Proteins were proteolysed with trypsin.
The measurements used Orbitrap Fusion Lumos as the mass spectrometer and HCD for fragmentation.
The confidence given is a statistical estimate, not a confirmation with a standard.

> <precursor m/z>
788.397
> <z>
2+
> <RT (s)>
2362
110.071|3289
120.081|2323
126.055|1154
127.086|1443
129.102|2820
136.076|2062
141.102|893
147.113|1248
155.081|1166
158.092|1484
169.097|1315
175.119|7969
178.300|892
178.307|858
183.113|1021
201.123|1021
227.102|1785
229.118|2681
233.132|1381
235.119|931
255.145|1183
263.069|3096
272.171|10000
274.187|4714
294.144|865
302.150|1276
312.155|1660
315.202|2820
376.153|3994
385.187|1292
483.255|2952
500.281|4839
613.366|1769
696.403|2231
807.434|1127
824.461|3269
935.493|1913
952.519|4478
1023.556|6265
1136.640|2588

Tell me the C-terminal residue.
Arginine, symbol R.

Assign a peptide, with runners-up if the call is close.
LDM(ox)LAQQM(ox)LPEVR, firm, 99%

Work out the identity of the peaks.
ion	m/z
y1	175.119
y9-CH4SO	1023.556
y4	500.281
y2	274.187
y8-CH4SO	952.519
b3	376.153
y7-CH4SO	824.461
y4-NH3	483.255
b2	229.118
y10-CH4SO	1136.640
y6-CH4SO	696.403
y5	613.366
b3-CH4SO	312.155
y1-NH3	158.092
a2	201.123

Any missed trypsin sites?
No missed cleavages.